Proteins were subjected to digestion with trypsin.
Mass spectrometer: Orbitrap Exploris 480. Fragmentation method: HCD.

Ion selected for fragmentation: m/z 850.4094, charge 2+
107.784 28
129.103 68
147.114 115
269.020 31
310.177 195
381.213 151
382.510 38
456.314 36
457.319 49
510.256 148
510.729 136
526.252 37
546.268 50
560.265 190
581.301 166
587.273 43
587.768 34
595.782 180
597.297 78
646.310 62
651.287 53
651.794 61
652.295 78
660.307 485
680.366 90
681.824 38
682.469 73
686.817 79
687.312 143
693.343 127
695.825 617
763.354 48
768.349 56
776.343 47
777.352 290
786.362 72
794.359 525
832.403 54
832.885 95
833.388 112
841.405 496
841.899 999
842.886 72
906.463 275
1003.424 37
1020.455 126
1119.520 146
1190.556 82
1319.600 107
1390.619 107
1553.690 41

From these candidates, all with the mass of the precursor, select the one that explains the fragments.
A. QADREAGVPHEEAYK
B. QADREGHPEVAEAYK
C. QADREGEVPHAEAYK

Option B. Number of matched b and y ions: 15 for A, 22 for B and 17 for C.

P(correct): 99%
Interpreted peaks: 129.103 (y(1)-H2O), 147.114 (y(1)), 310.177 (y(2)), 381.213 (y(3)), 510.256 (y(4)), 510.729 (b(9)++), 526.252 (internal PEVAE), 560.265 (b(10)++), 581.301 (y(5)), 587.273 (b(11)-NH3++), 595.782 (b(11)++), 651.287 (b(12)-H2O++), 651.794 (b(12)-NH3++), 652.295 (b(12)-NH3++ isotope), 660.307 (b(12)++), 680.366 (y(6)), 686.817 (b(13)-H2O++), 687.312 (b(13)-NH3++), 693.343 (y(12)++), 695.825 (b(13)++), 768.349 (b(14)-H2O++), 776.343 (b(7)-H2O), 777.352 (b(14)++), 786.362 (y(14)++), 794.359 (b(7)), 841.405 (precursor-H2O++), 841.899 (precursor-NH3++), 906.463 (y(8)), 1003.424 (b(9)-NH3), 1020.455 (b(9)), 1119.520 (b(10)), 1190.556 (b(11)), 1319.600 (b(12)), 1390.619 (b(13)), 1553.690 (b(14))